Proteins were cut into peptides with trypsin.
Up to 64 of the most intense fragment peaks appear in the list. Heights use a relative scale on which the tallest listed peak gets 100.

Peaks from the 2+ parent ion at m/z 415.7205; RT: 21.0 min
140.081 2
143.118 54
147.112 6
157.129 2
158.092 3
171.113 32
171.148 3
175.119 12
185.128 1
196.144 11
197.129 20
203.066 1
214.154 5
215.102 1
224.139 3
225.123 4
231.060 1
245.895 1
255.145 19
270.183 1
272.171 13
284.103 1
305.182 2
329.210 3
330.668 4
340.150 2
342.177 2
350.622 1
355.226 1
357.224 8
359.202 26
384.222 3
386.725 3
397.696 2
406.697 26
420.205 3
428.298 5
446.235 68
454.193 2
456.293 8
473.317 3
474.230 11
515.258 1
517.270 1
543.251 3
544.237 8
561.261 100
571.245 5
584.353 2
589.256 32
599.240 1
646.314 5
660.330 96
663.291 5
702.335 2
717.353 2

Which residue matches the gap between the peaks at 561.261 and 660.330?
For a gap of 99.069, the match is valine (V), with residue mass 99.068.

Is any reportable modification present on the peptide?
No.

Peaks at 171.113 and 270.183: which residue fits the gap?
Gap of 99.070 observed, consistent with residue mass 99.068 for valine (V).

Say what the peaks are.
y1 at 175.119; y2 at 272.171; y3 at 359.202; y4 at 446.235; y5 at 561.261; y6 at 660.330; y6^2+ at 330.668; b2 at 171.113; b3 at 270.183; y1-NH3 at 158.092; y2-NH3 at 255.145; y3-NH3 at 342.177; y5-H2O at 543.251; y5-NH3 at 544.237; a2 at 143.118; DS internal at 203.066; VD internal at 215.102

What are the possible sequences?
* AVVDSSPR (99%)